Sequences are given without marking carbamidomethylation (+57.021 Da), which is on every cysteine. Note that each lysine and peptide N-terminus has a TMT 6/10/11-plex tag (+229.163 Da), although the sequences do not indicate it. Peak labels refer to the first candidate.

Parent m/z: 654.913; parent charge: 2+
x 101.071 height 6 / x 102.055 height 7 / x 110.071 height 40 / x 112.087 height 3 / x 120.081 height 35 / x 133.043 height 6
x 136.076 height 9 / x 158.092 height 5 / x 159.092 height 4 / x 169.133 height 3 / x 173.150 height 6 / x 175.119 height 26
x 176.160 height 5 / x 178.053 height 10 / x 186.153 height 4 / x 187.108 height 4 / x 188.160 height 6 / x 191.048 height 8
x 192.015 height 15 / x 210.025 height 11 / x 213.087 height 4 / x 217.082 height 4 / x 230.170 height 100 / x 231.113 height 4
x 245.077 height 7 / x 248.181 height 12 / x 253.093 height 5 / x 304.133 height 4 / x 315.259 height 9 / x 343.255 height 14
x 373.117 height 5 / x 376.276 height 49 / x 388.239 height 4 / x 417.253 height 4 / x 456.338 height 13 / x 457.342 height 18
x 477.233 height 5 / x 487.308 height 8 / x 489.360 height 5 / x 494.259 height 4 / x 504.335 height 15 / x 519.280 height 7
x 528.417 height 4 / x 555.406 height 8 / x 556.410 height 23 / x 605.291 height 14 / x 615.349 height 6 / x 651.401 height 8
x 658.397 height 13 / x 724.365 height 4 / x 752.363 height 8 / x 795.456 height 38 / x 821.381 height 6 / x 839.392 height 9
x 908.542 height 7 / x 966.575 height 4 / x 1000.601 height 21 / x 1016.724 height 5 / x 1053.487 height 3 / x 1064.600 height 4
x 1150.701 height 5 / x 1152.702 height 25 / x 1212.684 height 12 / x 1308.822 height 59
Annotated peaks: 102.055 is Imm-E, 110.071 is Imm-H, 112.087 is Imm-R-NH3, 158.092 is y1-NH3, 175.119 is y1, 230.170 is tag ion, 315.259 is a1, 343.255 is b1, 658.397 is b4, 795.456 is b5, 908.542 is b6, 966.575 is y8, 1308.822 is prec
Likeliest peptide: LESVHIILR
Probability: 95%
Chemical formula: C57[13C]4H106N15[15N]O15
Monoisotopic mass: 1307.8128 Da
Share of listed intensity explained: 41%
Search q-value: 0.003
Source protein: Exportin-7 (XPO7, Q9UIA9)
Position in protein: 418-426
Measured neutral mass: 1307.811 Da
Stretches of unproven order: E2-V4

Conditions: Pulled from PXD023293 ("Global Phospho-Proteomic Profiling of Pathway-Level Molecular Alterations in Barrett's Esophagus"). Taxonomy: Homo sapiens. Digestion enzyme: trypsin. Mass spectrometer: Q Exactive HF-X. The peak lists were processed by MaxQuant, which moves fragments of known charge to their 1+ m/z.